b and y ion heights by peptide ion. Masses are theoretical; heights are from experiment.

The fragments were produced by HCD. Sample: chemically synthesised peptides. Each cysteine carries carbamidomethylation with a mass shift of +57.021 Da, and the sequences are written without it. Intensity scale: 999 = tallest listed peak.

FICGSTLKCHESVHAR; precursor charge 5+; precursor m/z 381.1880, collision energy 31
175.12=340 = y_1
192.11=300 = y_3²⁺
246.16=450 = y_2
261.16=170 = b_2
375.19=80 = y_9³⁺
383.21=629 = y_3
412.88=160 = y_10³⁺
418.21=549 = y_7²⁺
446.56=190 = y_11³⁺
475.57=50 = y_12³⁺
482.28=190 = y_4
494.58=70 = y_13³⁺
498.23=509 = y_8²⁺
562.27=470 = y_9²⁺
569.32=999 = y_5
618.82=270 = y_10²⁺
669.34=150 = y_11²⁺
698.36=559 = y_6
741.37=50 = y_13²⁺
835.42=300 = y_7
995.45=80 = y_8

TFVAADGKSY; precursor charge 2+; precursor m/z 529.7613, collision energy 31
182.08=100 = y_1
249.12=999 = b_2
269.11=30 = y_2
348.19=160 = b_3
397.21=70 = y_3
405.70=10 = y_8²⁺
419.23=30 = b_4
454.23=110 = y_4
569.26=80 = y_5
640.29=140 = y_6
711.33=240 = y_7
810.40=210 = y_8

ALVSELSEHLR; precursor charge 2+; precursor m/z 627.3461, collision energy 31
175.12=120 = y_1
185.13=899 = b_2
284.20=170 = b_3
288.20=90 = y_2
371.23=50 = b_4
377.71=60 = y_6²⁺
425.26=170 = y_3
442.24=50 = y_7²⁺
485.75=290 = y_8²⁺
500.27=50 = b_5
535.29=340 = y_9²⁺
554.30=120 = y_4
591.83=60 = y_10²⁺
613.36=10 = b_6
641.34=500 = y_5
754.42=410 = y_6
883.46=260 = y_7
966.49=10 = b_9
970.50=999 = y_8
1069.56=370 = y_9
1079.57=10 = b_10

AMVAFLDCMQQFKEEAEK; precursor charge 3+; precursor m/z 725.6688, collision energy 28
147.11=180 = y_1
203.08=440 = b_2
276.16=60 = y_2
302.15=260 = b_3
347.19=80 = y_3
373.19=90 = b_4
476.24=50 = y_4
605.28=50 = y_5
714.32=200 = y_11²⁺
733.37=60 = y_6
771.83=470 = y_12²⁺
828.37=500 = y_13²⁺
880.44=60 = y_7
901.91=819 = y_14²⁺
937.43=999 = y_15²⁺
986.96=599 = y_16²⁺
1008.50=80 = y_8
1136.56=100 = y_9
1267.60=40 = y_10
1427.63=40 = y_11
1542.66=50 = y_12

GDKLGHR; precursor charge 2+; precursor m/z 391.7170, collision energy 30
173.06=30 = b_2
175.12=370 = y_1
301.15=50 = b_3
305.69=290 = y_5²⁺
312.18=100 = y_2
363.21=90 = y_6²⁺
369.20=999 = y_3
414.23=160 = b_4
482.28=879 = y_4
608.32=20 = b_6
610.38=130 = y_5

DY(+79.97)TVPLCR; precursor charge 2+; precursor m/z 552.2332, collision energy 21
175.12=20 = y_1
335.15=20 = y_2
359.06=130 = b_2
448.23=20 = y_3
460.11=220 = b_3
545.29=999 = y_4
559.18=160 = b_4
644.35=70 = y_5
745.40=130 = y_6

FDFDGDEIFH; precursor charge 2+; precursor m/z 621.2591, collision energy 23
156.08=450 = y_1
263.10=809 = b_2
303.15=100 = y_2
410.17=130 = b_3
416.23=80 = y_3
490.21=450 = y_8²⁺
525.20=150 = b_4
545.27=70 = y_4
660.30=50 = y_5
717.32=480 = y_6
832.35=579 = y_7
939.37=30 = b_8
979.42=999 = y_8
1094.44=250 = y_9

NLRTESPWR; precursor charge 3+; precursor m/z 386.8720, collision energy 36
175.12=619 = y_1
228.13=30 = b_2
229.63=310 = y_3²⁺
351.18=20 = b_6²⁺
361.20=669 = y_2
384.24=60 = b_3
458.25=999 = y_3
466.24=130 = y_7²⁺
485.28=30 = b_4
522.78=100 = y_8²⁺
545.28=250 = y_4
614.33=140 = b_5
674.33=50 = y_5
775.37=80 = y_6

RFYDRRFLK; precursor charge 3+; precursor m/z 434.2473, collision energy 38
147.11=771 = y_1
260.20=123 = y_2
304.18=438 = b_2
360.24=245 = y_5²⁺
369.69=140 = b_5²⁺
467.24=228 = b_3
572.82=158 = y_8²⁺
577.81=105 = b_8²⁺
582.27=999 = b_4
738.37=123 = b_5

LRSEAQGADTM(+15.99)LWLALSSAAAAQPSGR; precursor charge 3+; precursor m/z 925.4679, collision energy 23
175.12=69 = y_1
232.14=34 = y_2
416.23=999 = y_4
544.28=482 = y_5
615.32=551 = y_6
645.31=69 = b_12²⁺
685.36=34 = b_6
686.36=551 = y_7
738.35=207 = b_13²⁺
757.40=758 = y_8
794.89=241 = b_14²⁺
813.42=69 = b_8
828.43=379 = y_9
830.41=448 = b_15²⁺
873.45=103 = y_17²⁺
886.95=172 = b_16²⁺
915.46=448 = y_10
928.45=69 = b_9
930.47=138 = b_17²⁺
1002.50=551 = y_11
1009.50=34 = b_19²⁺
1045.02=103 = b_20²⁺
1045.52=241 = y_21²⁺
1080.54=69 = b_21²⁺
1115.58=207 = y_12
1116.06=69 = b_22²⁺
1186.62=207 = y_13
1228.62=34 = b_24²⁺
1289.62=69 = b_12
1299.70=69 = y_14

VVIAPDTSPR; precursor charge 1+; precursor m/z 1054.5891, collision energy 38
175.12=190 = y_1
199.14=579 = b_2
272.17=320 = y_2
312.23=290 = b_3
359.20=120 = y_3
383.27=80 = b_4
460.25=999 = y_4
575.28=20 = y_5
672.33=90 = y_6
743.37=40 = y_7
856.45=20 = y_8

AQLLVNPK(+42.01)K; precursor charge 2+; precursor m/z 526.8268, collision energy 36
147.11=30 = y_1
200.10=799 = b_2
313.19=240 = b_3
314.19=20 = y_5²⁺
317.22=100 = y_2
414.27=999 = y_3
426.27=20 = b_4
528.31=300 = y_4
627.38=240 = y_5
740.47=250 = y_6
853.55=300 = y_7

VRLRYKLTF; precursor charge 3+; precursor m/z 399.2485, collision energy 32
166.09=942 = y_1
256.18=57 = b_2
263.18=132 = b_4²⁺
267.13=170 = y_2
344.72=57 = b_5²⁺
408.76=999 = b_6²⁺
465.31=226 = b_7²⁺
515.83=226 = b_8²⁺
688.43=170 = b_5
816.52=38 = b_6